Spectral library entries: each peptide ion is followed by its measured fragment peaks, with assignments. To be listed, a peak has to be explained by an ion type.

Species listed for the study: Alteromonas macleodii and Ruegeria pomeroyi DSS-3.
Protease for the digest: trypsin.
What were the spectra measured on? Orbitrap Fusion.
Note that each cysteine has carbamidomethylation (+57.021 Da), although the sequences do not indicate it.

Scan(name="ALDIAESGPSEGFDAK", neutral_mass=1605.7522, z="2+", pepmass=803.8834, peaks={157.1333: (31, "a(2)"), 173.0921: (2, "internal AE-CO"), 185.1281: (32, "b(2)"), 201.0871: (8, "internal AE"), 201.1230: (24, "y(2)-NH3"), 218.1499: (10, "y(2)"), 229.1179: (21, "internal LD"), 300.1549: (100, "b(3)"), 314.1692: (2, "internal IAE"), 320.1234: (3, "internal GFD"), 333.1765: (8, "y(3)"), 342.2024: (2, "internal LDI"), 371.1550: (3, "internal ESGP"), 385.2440: (16, "a(4)"), 413.2408: (9, "b(4)"), 429.2005: (2, "internal DIAE"), 480.2458: (6, "y(4)"), 484.2760: (6, "b(5)"), 537.2658: (20, "y(5)"), 633.2545: (7, "internal PSEGFD"), 666.3103: (6, "y(6)"), 753.3378: (2, "y(7)"), 850.3864: (20, "y(8)"), 907.4127: (26, "y(9)"), 976.4399: (2, "y(10)-H2O"), 994.4475: (39, "y(10)"), 1105.4747: (8, "y(11)-H2O"), 1123.4915: (21, "y(11)"), 1176.5127: (2, "y(12)-H2O"), 1177.5105: (3, "y(12)-NH3"), 1194.5240: (31, "y(12)"), 1307.5984: (3, "y(13)"), 1422.6421: (9, "y(14)")})
Match confidence: very strong, 99%

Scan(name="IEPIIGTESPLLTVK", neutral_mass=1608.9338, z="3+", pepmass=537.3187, peaks={215.1387: (100, "a(2)"), 243.1337: (72, "b(2)"), 246.1806: (15, "y(2)"), 298.1750: (10, "internal SPL"), 324.2280: (34, "internal PII"), 335.7282: (38, "y(6)²⁺"), 340.1862: (14, "b(3)"), 347.2287: (36, "y(3)"), 381.2513: (11, "internal PIIG"), 425.2751: (18, "a(4)"), 453.2715: (21, "b(4)"), 460.3133: (32, "y(4)"), 566.3555: (9, "b(5)"), 573.3964: (26, "y(5)"), 611.3389: (9, "internal PIIGTE"), 623.3720: (12, "b(6)"), 670.4489: (79, "y(6)"), 757.4814: (47, "y(7)"), 886.5229: (12, "y(8)"), 1026.5828: (19, "y(10)-H2O"), 1044.5895: (16, "y(10)"), 1139.6646: (17, "y(11)-H2O"), 1157.6764: (12, "y(11)")})
Match confidence: very strong, 99%